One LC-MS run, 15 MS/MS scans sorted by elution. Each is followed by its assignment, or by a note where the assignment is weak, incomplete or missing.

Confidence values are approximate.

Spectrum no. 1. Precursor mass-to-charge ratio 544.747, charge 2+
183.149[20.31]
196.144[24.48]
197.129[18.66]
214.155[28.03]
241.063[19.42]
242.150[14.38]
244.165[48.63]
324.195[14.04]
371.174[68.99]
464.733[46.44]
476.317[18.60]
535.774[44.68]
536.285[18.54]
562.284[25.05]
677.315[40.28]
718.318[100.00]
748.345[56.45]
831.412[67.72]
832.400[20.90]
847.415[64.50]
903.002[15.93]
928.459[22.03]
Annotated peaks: 244.165 [y2]; 371.174 [b3]; 464.733 [y8^2]; 718.318 [y6]; 831.412 [y7]; 928.459 [y8]
Best candidate: C[Carbamidomethyl]PLC[Carbamidomethyl]GE[Methyl]NPK
ID confidence: 0.85
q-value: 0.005; From protein: Molybdopterin-synthase adenylyltransferase (moeB, O67348); Protein positions: 248-256

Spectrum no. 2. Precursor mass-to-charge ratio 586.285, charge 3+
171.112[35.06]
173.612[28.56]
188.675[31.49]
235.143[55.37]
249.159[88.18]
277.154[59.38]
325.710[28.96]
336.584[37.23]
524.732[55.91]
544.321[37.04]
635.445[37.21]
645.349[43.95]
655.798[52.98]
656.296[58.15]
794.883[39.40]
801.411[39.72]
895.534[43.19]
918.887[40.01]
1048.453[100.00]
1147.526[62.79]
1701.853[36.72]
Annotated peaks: 171.112 [b2]; 524.732 [y8^2]; 655.798 [y10^2]; 656.296 [y10^2 iso1]; 1048.453 [y8]; 1147.526 [y9]
Best candidate: VAYIYVDEND[Carbamidomethyl]NEKK
ID confidence: 0.10
Runners-up: VAYIYVD[Carbamidomethyl]ENDNEKK [0.10]; VAYIYVDENDNE[Carbamidomethyl]KK [0.05]; VAYIYVDE[Carbamidomethyl]NDNEKK [0.05]

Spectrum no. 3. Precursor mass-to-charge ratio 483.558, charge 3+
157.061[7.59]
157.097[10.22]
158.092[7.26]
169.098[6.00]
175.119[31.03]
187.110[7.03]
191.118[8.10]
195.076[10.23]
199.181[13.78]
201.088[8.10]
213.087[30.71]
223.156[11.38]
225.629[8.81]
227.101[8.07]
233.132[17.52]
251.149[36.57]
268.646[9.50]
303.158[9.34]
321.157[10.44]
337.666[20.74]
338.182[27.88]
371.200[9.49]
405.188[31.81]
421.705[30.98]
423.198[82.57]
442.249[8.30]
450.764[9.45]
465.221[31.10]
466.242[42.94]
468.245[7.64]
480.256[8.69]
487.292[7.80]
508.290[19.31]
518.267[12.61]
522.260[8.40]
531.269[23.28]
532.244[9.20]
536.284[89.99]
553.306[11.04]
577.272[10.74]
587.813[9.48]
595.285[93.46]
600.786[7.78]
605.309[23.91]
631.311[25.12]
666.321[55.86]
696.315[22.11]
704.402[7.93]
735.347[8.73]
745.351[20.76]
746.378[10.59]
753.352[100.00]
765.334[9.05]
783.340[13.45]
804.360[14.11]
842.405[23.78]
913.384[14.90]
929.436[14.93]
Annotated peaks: 158.092 [y1-NH3]; 175.119 [y1]; 201.088 [internal-AE]; 223.156 [a2]; 251.149 [b2]; 268.646 [b5^2]; 321.157 [y2-NH3]; 338.182 [y2]; 405.188 [b4-H2O]; 423.198 [b4]; 466.242 [y3]; 508.290 [a5]; 518.267 [b5-H2O]; 536.284 [b5]; 577.272 [y4-H2O]; 595.285 [y4]; 666.321 [y5]; 696.315 [b6]; 735.347 [y6-H2O]; 753.352 [y6]; 765.334 [b7-H2O]; 783.340 [b7]; 913.384 [y7]
Best candidate: HLN[Deamidated]GLC[Carbamidomethyl]SAEQYR
ID confidence: 0.95
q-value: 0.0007; From protein: ATPase dynein-related AAA domain-containing protein (aq_2011, O67811); Protein positions: 609-620

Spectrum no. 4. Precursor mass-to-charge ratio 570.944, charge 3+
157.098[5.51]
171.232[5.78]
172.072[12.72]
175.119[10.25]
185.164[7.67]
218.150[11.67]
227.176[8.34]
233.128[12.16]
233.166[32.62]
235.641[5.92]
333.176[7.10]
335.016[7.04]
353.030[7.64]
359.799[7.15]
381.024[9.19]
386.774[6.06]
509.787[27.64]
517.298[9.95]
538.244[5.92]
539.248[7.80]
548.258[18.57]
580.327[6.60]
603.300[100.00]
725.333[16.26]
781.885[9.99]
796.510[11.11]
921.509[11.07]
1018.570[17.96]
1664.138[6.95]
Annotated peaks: 175.119 [y1]; 233.166 [a2]; 603.300 [y9^2]; 725.333 [y11^2]; 781.885 [y12^2]
Best candidate: FLEDPREEDKEFR via the M+1 peak
ID confidence: 0.90
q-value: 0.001; From protein: succinate dehydrogenase (frdB1, O66828); Protein positions: 175-187

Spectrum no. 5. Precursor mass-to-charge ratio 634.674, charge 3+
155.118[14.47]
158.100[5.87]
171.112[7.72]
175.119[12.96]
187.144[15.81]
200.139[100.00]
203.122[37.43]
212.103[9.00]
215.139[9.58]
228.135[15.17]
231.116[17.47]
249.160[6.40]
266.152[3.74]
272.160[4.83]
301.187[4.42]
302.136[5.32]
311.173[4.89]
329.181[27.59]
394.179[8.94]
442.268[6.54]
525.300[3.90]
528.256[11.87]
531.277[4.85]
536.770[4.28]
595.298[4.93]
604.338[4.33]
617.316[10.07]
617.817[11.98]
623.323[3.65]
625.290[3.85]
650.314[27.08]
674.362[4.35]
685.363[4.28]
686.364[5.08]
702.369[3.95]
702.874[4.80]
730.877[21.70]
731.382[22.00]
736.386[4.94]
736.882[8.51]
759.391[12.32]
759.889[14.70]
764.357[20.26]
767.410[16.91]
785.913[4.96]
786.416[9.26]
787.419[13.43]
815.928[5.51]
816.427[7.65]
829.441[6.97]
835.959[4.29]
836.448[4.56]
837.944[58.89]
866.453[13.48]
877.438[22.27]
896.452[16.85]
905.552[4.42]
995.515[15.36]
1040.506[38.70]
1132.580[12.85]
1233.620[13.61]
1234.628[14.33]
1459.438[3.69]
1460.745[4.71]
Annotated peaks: 175.119 [y1]; 187.144 [internal-IT-CO]; 200.139 [a2]; 215.139 [internal-IT]; 228.135 [b2]; 301.187 [a3]; 302.136 [internal-ETA]; 311.173 [b3-H2O]; 329.181 [b3]; 442.268 [b4]; 604.338 [y5]; 617.316 [y10^2]; 617.817 [y10^2 iso1]; 730.877 [y12^2]; 731.382 [y12^2 iso1]; 767.410 [y6]; 787.419 [y13^2]; 829.441 [y14-NH3^2]; 837.944 [y14^2]; 896.452 [y7]; 995.515 [y8]; 1132.580 [y9]; 1233.620 [y10]; 1234.628 [y10 iso1]; 1460.745 [y12]
Best candidate: [Carbamidomethyl]-GITINITHVEYETAKR
ID confidence: 0.65

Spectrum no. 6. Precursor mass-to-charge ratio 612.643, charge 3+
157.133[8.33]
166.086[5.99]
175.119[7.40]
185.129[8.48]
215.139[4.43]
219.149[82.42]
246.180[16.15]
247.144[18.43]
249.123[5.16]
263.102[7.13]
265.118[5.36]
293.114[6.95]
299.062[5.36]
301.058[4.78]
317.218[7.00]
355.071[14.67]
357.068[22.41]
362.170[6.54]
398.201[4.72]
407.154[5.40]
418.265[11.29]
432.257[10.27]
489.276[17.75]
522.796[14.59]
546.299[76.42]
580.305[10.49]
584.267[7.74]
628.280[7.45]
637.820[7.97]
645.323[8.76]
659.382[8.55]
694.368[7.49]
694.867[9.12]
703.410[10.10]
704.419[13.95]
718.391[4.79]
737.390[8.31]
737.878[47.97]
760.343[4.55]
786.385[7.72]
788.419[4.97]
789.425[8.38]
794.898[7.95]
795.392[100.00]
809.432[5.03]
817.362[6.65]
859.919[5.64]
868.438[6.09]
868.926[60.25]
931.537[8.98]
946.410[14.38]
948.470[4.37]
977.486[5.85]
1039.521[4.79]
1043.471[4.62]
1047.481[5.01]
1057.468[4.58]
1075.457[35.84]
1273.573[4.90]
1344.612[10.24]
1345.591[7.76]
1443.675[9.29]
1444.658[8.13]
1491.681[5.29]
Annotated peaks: 219.149 [a2]; 246.180 [y2]; 247.144 [b2]; 263.102 [internal-FD]; 317.218 [y3]; 362.170 [b3]; 418.265 [y4]; 522.796 [y9^2]; 580.305 [y10^2]; 637.820 [y11^2]; 694.368 [y12^2]; 694.867 [y12^2 iso1]; 737.878 [y13^2]; 786.385 [y14-H2O^2]; 795.392 [y14^2]; 859.919 [y15-H2O^2]; 868.926 [y15^2]
Best candidate: VFDSLN[Deamidated]DNRNIETAVK
ID confidence: 0.98
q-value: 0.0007; From protein: Pyruvate carboxylase c-terminal domain (pycA, O67484); Protein positions: 138-153

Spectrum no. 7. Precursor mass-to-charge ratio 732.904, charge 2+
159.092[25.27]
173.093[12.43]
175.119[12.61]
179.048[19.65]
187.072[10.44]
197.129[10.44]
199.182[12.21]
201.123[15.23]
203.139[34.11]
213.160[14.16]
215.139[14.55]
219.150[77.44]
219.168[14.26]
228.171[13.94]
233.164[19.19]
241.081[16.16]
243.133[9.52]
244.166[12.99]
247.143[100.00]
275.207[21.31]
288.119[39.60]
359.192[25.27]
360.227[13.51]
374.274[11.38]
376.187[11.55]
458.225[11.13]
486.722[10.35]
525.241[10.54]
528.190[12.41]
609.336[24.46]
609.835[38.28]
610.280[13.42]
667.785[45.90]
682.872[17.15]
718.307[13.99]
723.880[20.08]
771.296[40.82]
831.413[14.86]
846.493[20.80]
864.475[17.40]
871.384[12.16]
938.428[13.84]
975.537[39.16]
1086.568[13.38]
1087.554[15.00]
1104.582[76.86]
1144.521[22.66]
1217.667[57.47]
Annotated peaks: 213.160 [internal-LV]; 215.139 [internal-IE-CO]; 219.150 [a2]; 228.171 [internal-VK]; 243.133 [internal-IE]; 247.143 [b2]; 275.207 [y2]; 360.227 [b3]; 374.274 [y3]; 609.336 [y10^2]; 609.835 [y10^2 iso1]; 682.872 [y11^2]; 723.880 [precursor-NH3^2]; 846.493 [y7]; 975.537 [y8]; 1086.568 [y9-H2O]; 1087.554 [y9-NH3]; 1104.582 [y9]; 1217.667 [y10]
Best candidate: VFIEETEELVKK via the M+1 peak
ID confidence: 0.99
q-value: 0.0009; From protein: Type 2 topoisomerase subunit A (gyrA, O67108); Protein positions: 465-476

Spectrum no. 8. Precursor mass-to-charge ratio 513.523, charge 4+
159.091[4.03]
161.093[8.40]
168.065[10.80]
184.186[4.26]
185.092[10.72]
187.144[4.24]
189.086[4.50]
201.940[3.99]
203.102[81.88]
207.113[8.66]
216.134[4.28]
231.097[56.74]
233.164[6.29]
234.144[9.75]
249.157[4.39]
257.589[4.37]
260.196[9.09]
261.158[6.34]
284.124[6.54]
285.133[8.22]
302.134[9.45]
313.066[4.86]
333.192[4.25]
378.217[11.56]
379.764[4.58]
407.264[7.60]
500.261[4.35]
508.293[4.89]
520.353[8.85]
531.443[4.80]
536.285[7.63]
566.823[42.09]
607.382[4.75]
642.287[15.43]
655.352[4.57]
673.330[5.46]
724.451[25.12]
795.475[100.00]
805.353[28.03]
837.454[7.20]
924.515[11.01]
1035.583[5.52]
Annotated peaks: 216.134 [y2-H2O]; 234.144 [y2]; 284.124 [internal-PAD]; 285.133 [b2]; 378.217 [y10^3]; 566.823 [y10^2]; 607.382 [y5]; 642.287 [b5]; 673.330 [internal-PADNKF]; 805.353 [b6]; 1035.583 [y9]
Best candidate: FHEDLYIPADNKFIISK via the M+1 peak
ID confidence: 0.90
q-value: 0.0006; From protein: nicotinamidase (pncA, O67117); Protein positions: 86-102

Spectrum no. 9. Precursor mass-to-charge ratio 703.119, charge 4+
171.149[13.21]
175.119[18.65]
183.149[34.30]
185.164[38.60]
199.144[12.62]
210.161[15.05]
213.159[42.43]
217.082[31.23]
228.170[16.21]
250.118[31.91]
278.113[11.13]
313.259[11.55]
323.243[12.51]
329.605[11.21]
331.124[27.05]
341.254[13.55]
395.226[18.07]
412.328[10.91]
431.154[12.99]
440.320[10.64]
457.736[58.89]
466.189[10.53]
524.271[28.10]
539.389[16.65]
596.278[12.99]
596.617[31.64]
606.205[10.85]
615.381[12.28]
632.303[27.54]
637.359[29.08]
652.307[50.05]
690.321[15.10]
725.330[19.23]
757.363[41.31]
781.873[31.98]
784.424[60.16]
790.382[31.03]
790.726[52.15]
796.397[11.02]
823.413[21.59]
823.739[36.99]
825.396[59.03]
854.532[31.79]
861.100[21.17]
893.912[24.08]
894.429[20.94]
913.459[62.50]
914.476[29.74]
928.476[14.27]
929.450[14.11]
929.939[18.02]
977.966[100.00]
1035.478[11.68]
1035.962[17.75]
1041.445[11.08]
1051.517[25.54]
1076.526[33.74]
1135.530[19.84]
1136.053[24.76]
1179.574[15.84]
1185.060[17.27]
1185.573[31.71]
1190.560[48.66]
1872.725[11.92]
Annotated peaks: 171.149 [internal-VV-CO]; 175.119 [y1]; 185.164 [internal-VI-CO]; 199.144 [internal-VV]; 210.161 [b2-H2O]; 213.159 [internal-VI]; 228.170 [b2]; 313.259 [a3]; 323.243 [b3-H2O]; 341.254 [b3]; 412.328 [a4]; 440.320 [b4]; 457.736 [y7^2]; 539.389 [b5]; 596.278 [y15^3]; 596.617 [y15^3 iso1]; 632.303 [y10^2]; 652.307 [y17^3]; 725.330 [y12^2]; 757.363 [y20^3]; 781.873 [y13^2]; 790.382 [y21^3]; 823.413 [y22^3]; 825.396 [y14^2]; 854.532 [b8]; 861.100 [y23^3]; 893.912 [y15^2]; 914.476 [y7]; 929.450 [y16^2]; 977.966 [y17^2]; 1035.478 [y18^2]; 1135.530 [y20^2]; 1185.060 [y21^2]
Best candidate: KVIVVSLDPAHSLADSFDVPEEERR via the M+1 peak
ID confidence: 0.99
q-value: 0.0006; From protein: Putative arsenical pump-driving ATPase 1 (arsA1, O66908); Protein positions: 31-55

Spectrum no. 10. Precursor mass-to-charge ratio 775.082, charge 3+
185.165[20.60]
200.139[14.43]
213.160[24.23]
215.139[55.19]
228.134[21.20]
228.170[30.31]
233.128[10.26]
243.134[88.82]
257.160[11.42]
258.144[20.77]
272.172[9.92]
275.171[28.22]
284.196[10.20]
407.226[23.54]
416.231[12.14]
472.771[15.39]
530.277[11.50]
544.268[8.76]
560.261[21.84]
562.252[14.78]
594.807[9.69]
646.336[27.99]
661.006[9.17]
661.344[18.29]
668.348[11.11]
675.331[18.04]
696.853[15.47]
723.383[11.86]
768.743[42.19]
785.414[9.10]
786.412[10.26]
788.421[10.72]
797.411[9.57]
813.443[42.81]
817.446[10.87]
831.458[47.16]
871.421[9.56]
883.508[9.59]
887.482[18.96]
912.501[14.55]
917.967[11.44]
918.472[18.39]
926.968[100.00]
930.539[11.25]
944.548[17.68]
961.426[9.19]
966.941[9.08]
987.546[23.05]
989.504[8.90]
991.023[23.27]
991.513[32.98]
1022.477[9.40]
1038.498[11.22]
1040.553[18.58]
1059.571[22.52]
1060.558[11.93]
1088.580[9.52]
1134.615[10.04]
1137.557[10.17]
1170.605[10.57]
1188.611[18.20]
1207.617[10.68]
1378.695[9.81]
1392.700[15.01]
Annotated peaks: 185.165 [internal-IV-CO]; 213.160 [internal-IV]; 215.139 [a2]; 228.170 [internal-VK]; 243.134 [b2]; 257.160 [y2-H2O]; 258.144 [y2-NH3]; 275.171 [y2]; 407.226 [y7-H2O^2]; 416.231 [y7^2]; 472.771 [y8^2]; 594.807 [y10^2]; 646.336 [y5]; 668.348 [y11^2]; 696.853 [y12^2]; 768.743 [precursor-H2O^3]; 813.443 [y7-H2O]; 817.446 [b7]; 831.458 [y7]; 912.501 [b8-H2O]; 917.967 [y16-H2O^2]; 918.472 [y16-NH3^2]; 926.968 [y16^2]; 930.539 [b8]; 944.548 [y8]; 987.546 [b9]; 991.023 [y17^2]; 1040.553 [y18^2]; 1059.571 [y9]; 1088.580 [b19^2]; 1134.615 [b10]; 1170.605 [y10-H2O]; 1188.611 [y10]; 1378.695 [b12]; 1392.700 [y12]
Best candidate: EIVKPYSIGFEDLGKEIEQK via the M+1 peak
ID confidence: 0.99
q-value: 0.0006; From protein: DNA-directed RNA polymerase subunit beta' (rpoC, O67763); Protein positions: 219-238

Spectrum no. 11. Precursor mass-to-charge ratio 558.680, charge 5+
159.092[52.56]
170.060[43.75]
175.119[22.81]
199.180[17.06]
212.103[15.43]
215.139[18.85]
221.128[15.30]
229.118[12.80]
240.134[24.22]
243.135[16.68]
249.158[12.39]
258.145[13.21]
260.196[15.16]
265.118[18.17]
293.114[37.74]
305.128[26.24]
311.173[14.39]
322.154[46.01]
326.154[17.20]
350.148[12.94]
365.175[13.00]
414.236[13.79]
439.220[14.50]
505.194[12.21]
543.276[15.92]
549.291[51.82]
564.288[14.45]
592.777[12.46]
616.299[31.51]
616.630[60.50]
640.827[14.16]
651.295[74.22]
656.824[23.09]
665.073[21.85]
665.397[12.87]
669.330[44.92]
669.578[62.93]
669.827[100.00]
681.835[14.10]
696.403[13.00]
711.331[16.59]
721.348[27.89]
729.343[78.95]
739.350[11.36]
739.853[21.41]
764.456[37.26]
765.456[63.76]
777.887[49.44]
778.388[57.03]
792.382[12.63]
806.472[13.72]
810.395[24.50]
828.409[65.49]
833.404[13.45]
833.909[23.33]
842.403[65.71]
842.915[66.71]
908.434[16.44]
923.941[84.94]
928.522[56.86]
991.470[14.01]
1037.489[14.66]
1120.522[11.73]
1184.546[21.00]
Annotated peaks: 229.118 [b2]; 258.145 [a3]; 326.154 [y5^2]; 414.236 [b4]; 439.220 [y3]; 505.194 [internal-PDYE]; 592.777 [y9^2]; 616.299 [y14^3]; 616.630 [y14^3 iso1]; 651.295 [y5]; 656.824 [y10^2]; 711.331 [y17^3]; 721.348 [y11^2]; 777.887 [y12^2]; 778.388 [y12^2 iso1]; 833.404 [y13-H2O^2]; 833.909 [y13-H2O^2 iso1]; 842.403 [y13^2]; 908.434 [y7]; 923.941 [y14^2]; 1037.489 [y8]; 1184.546 [y9]
Best candidate: LN[Deamidated]GKLEEGVYEIEKFEEKPDYEK via the M+2 peak
ID confidence: 0.90
From protein: mannose-1-phosphate guanylyltransferase (xanB, O66852); Protein positions: 159-181

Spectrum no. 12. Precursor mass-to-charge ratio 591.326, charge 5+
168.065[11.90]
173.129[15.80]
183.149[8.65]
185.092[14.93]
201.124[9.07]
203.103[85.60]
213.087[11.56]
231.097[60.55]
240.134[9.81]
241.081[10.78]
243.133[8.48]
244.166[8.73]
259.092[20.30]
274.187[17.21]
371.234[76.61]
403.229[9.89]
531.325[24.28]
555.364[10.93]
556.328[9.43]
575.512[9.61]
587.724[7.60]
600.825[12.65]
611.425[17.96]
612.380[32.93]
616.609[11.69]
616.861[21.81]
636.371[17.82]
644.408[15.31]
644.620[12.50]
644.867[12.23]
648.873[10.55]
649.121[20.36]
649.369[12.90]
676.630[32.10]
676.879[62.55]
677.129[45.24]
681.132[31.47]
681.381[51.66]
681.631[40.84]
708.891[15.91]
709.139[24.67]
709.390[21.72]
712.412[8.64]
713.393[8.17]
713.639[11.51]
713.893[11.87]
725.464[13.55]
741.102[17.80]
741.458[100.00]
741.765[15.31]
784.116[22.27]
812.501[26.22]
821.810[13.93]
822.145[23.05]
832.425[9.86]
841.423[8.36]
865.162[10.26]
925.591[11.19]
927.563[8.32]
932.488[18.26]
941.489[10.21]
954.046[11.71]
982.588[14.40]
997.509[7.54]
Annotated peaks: 203.103 [a2]; 213.087 [b2-H2O]; 231.097 [b2]; 274.187 [y2]; 371.234 [y6^2]; 403.229 [y3]; 531.325 [y4]; 587.724 [precursor-NH3^5]; 636.371 [y16^3]; 644.408 [y5]; 741.102 [y19^3]; 741.458 [y6]; 784.116 [y20^3]; 821.810 [y21^3]; 822.145 [y21^3 iso1]; 927.563 [y8]; 954.046 [y16^2]
Best candidate: TEEELESVKPLRELEEISVPLKEVR via the M+1 peak
ID confidence: 0.90
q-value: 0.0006; From protein: ATPase dynein-related AAA domain-containing protein (aq_2011, O67811); Protein positions: 367-391

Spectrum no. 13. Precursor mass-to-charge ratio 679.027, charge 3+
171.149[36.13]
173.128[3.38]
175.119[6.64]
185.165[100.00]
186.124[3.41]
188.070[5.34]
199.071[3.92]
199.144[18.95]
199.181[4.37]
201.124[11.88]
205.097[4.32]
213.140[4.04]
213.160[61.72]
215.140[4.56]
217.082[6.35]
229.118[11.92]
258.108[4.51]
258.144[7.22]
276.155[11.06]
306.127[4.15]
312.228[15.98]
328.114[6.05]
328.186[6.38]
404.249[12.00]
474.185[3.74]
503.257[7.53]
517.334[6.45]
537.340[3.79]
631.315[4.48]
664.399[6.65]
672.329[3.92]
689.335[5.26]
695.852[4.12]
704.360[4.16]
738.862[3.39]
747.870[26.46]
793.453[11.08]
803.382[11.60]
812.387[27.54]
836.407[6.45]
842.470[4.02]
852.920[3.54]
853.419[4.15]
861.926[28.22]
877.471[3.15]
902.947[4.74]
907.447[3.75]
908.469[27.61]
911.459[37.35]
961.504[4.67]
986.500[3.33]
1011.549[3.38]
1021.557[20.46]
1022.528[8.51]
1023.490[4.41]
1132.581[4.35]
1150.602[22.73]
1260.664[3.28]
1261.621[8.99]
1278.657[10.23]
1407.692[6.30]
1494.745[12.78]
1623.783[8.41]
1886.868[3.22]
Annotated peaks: 171.149 [internal-VV-CO]; 185.165 [a2]; 199.071 [internal-ES-H2O]; 199.144 [internal-VV]; 201.124 [internal-VE-CO]; 213.160 [b2]; 217.082 [internal-ES]; 229.118 [internal-VE]; 258.108 [internal-EQ]; 258.144 [y2-H2O]; 276.155 [y2]; 312.228 [b3]; 328.186 [internal-VVE]; 404.249 [y3]; 474.185 [internal-ESEQ]; 517.334 [y4]; 631.315 [y10-NH3^2]; 664.399 [y5]; 704.360 [y11^2]; 738.862 [y12-H2O^2]; 747.870 [y12^2]; 793.453 [y6]; 803.382 [y13-H2O^2]; 812.387 [y13^2]; 852.920 [y14-H2O^2]; 853.419 [y14-NH3^2]; 861.926 [y14^2]; 902.947 [y15-NH3^2]; 908.469 [y7]; 911.459 [y15^2]; 1021.557 [y8]; 1132.581 [y9-H2O]; 1150.602 [y9]; 1260.664 [y10-H2O]; 1261.621 [y10-NH3]; 1278.657 [y10]; 1407.692 [y11]; 1494.745 [y12]; 1623.783 [y13]
Best candidate: LVVVESEQEIDEFLKEK via the M+1 peak
ID confidence: 0.99
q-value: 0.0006; From protein: Primosomal protein N (aq_1761, O67640); Protein positions: 617-633

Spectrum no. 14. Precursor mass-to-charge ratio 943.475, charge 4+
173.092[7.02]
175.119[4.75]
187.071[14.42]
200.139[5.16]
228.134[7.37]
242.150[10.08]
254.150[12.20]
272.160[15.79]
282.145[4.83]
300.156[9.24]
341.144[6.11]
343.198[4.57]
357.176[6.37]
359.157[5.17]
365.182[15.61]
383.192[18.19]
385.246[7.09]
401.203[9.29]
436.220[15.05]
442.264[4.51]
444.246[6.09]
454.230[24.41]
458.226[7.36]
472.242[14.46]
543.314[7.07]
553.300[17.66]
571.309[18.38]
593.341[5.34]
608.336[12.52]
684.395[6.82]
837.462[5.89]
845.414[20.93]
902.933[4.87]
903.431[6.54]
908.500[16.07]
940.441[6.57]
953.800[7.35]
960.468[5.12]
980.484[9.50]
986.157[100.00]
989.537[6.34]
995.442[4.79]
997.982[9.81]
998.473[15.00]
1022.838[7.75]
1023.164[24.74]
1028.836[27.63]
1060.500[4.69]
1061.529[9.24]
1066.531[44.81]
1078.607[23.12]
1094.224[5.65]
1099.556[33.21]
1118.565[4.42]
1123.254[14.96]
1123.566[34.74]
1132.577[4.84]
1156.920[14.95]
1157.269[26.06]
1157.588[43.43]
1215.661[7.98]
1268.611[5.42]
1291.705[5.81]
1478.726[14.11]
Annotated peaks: 173.092 [internal-TA]; 175.119 [y1]; 187.071 [b2]; 242.150 [internal-IQ]; 272.160 [a3]; 282.145 [b3-H2O]; 300.156 [b3]; 343.198 [internal-GITA]; 357.176 [internal-QEV]; 383.192 [b4-H2O]; 385.246 [internal-ITAV]; 401.203 [b4]; 444.246 [a5]; 454.230 [b5-H2O]; 472.242 [b5]; 543.314 [a6]; 553.300 [b6-H2O]; 571.309 [b6]; 593.341 [y5]; 608.336 [y11^2]; 684.395 [b7]; 837.462 [y7]; 845.414 [y15^2]; 902.933 [y16^2]; 903.431 [y16^2 iso1]; 908.500 [y8]; 953.800 [y26^3]; 986.157 [y27^3]; 1028.836 [y28^3]; 1066.531 [y29^3]; 1078.607 [y10]; 1099.556 [y30^3]; 1156.920 [y32^3]; 1215.661 [y11]; 1268.611 [b24-NH3^2]; 1478.726 [y27^2]
Best candidate: EGITAVIQPGGSIRDQEVIDAC[Carbamidomethyl]NEHGIAMIFTGLR via the M+3 peak
ID confidence: 0.50
Runners-up: EGITAVIQ[Deamidated]PGGSIRDQEVIDAC[Carbamidomethyl]NEHGIAMIFTGLR via the M+2 peak [0.35]
From protein: Bifunctional purine biosynthesis protein PurH (purH, O67775); Protein positions: 468-502

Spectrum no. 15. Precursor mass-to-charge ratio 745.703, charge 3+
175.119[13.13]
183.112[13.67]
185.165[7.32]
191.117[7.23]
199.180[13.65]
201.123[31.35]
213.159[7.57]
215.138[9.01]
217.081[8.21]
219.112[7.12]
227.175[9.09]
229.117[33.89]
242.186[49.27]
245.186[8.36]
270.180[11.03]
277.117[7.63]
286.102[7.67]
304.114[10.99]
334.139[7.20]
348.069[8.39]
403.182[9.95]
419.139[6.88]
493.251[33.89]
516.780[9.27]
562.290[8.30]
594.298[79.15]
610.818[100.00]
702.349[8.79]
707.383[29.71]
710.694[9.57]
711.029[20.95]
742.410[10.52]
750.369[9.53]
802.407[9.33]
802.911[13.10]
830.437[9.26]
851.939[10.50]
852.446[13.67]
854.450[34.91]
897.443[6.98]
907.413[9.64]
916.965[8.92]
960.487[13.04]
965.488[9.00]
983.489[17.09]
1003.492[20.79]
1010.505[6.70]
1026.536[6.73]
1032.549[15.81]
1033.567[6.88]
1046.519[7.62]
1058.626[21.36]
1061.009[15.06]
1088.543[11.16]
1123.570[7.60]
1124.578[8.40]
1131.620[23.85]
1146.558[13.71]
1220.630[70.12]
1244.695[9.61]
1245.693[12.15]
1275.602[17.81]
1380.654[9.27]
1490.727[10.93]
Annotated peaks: 175.119 [y1]; 201.123 [a2]; 229.117 [b2]; 286.102 [internal-SSE-H2O]; 304.114 [internal-SSE]; 403.182 [b4]; 419.139 [internal-DSSE]; 493.251 [y4]; 594.298 [y5]; 702.349 [y11^2]; 707.383 [y6]; 802.407 [y13^2]; 802.911 [y13^2 iso1]; 851.939 [y14^2]; 852.446 [y14^2 iso1]; 854.450 [y7]; 965.488 [y8-H2O]; 983.489 [y8]; 1003.492 [y17^2]; 1061.009 [y18^2]; 1088.543 [b10]; 1146.558 [y9]; 1275.602 [y10]; 1380.654 [b12]; 1490.727 [y12]
Best candidate: LDSSEVLSKEYEFLTGNFR via the M+1 peak
ID confidence: 0.99
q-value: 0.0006; From protein: ATP-binding protein (ENJ61_04950, A0A7C5Q9P6); Protein positions: 484-502

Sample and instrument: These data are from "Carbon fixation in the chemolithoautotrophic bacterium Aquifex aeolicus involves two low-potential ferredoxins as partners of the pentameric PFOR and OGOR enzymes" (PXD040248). Sample: Aquifex aeolicus. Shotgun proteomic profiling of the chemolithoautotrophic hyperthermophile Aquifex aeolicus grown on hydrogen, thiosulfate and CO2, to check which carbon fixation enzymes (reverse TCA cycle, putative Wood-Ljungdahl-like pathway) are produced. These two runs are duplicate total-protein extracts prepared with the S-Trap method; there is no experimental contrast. Sample conditions: strain: VF5; material: cells; medium: SME mineral medium with H2/CO2 and thiosulfate; time: late exponential phase; extract: soluble fraction. Proteins were digested with trypsin. The peptide ions were fragmented by HCD; the mass spectrometer was Q Exactive.